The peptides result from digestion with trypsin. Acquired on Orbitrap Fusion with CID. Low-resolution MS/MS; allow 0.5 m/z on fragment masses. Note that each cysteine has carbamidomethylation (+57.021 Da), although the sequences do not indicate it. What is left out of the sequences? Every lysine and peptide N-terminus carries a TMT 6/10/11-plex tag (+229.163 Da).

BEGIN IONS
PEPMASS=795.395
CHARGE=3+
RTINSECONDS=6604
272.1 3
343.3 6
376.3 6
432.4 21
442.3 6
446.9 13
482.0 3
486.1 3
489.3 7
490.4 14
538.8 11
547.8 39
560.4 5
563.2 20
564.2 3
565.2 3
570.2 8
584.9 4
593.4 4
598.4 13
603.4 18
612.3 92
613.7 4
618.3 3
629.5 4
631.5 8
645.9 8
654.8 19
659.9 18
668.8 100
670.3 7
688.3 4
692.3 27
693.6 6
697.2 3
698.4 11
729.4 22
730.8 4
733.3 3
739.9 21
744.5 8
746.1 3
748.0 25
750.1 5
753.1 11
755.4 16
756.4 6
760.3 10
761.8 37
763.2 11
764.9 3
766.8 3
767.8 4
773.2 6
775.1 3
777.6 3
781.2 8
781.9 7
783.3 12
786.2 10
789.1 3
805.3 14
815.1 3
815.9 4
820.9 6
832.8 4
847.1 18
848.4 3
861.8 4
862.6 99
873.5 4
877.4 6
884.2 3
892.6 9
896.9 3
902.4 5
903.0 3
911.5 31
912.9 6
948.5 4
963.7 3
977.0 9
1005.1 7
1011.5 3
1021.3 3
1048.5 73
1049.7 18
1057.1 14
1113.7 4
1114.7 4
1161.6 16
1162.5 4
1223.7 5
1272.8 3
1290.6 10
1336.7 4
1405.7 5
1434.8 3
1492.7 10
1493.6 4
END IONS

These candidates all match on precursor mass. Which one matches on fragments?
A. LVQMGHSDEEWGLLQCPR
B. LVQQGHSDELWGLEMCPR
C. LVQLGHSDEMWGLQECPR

Chosen: B (LVQQGHSDELWGLEMCPR). b and y ions with a match: 12 for A, 32 for B and 13 for C.

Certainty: 99%
Explained peaks:
272.1 → y2
343.3 → b1
442.3 → b2
446.9 → b6^2+
490.4 → b7^2+
547.8 → b8^2+
563.2 → y4
564.2 → y4 13C
603.4 → b9-18^2+
612.3 → b9^2+
645.9 → y10^2+
659.9 → b10-18^2+
668.8 → b10^2+
692.3 → y5
698.4 → b4
753.1 → b11-18^2+
755.4 → b5
756.4 → b5 13C
761.8 → b11^2+
805.3 → y6
847.1 → b13^2+
862.6 → y7
892.6 → b6
911.5 → b14^2+
977.0 → b15^2+
1048.5 → y8
1057.1 → b16^2+
1161.6 → y9
1162.5 → y9 13C
1223.7 → b9
1290.6 → y10
1336.7 → b10
1405.7 → y11
1492.7 → y12
1493.6 → y12 13C